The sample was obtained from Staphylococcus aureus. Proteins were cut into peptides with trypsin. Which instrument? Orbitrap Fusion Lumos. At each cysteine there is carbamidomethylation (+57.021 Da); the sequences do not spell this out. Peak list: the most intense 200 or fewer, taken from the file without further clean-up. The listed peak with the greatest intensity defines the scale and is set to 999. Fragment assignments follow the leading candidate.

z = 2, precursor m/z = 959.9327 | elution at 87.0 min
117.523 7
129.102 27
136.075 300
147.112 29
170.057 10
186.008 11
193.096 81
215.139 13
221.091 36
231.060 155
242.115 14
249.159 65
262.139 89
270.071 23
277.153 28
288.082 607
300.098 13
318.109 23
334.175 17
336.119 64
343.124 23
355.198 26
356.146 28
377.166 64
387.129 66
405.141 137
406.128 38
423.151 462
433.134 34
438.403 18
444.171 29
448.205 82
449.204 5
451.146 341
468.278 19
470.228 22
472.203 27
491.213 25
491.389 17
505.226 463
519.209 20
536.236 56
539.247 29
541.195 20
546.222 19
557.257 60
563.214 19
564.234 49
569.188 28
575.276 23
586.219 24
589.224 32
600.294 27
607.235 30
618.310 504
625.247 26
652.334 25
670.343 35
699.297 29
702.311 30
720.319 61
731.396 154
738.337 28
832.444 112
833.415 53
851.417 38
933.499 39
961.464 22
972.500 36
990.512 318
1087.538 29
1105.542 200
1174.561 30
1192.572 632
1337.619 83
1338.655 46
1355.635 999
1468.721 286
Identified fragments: 1355.635 y13 | 1192.572 y12 | 288.082 b3 | 618.310 y6 | 505.226 y5 | 423.151 a4 | 451.146 b4 | 990.512 y10 | 136.075 Imm-Y | 1468.721 y14 | 1105.542 y11 | 231.060 b2 | 731.396 y7 | 832.444 y8 | 262.139 y2 | 1337.619 y13-H2O | 448.205 y4 | 193.096 internal-GY-CO | 249.159 internal-YI-CO | 377.166 y3 | 336.119 internal-DGY | 536.236 a5 | 564.234 b5 | 933.499 y9 | 221.091 internal-GY | 972.500 y10-H2O | 433.134 b4-H2O | 1174.561 y12-H2O | 1087.538 y11-H2O | 147.112 y1 | 277.153 internal-YI | 600.294 y6-H2O | 129.102 y1-H2O | 270.071 b3-H2O | 546.222 b5-H2O | 334.175 internal-GYI | 215.139 internal-TI | 449.204 internal-DGYI
Plausible peptides: {"DDGYIYSDGTTILGADDK": "99%"}
Elemental formula: C82H123N19O34; Backbone bonds with an ion: 16 of 17; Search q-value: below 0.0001; Observed mass: 1917.851 Da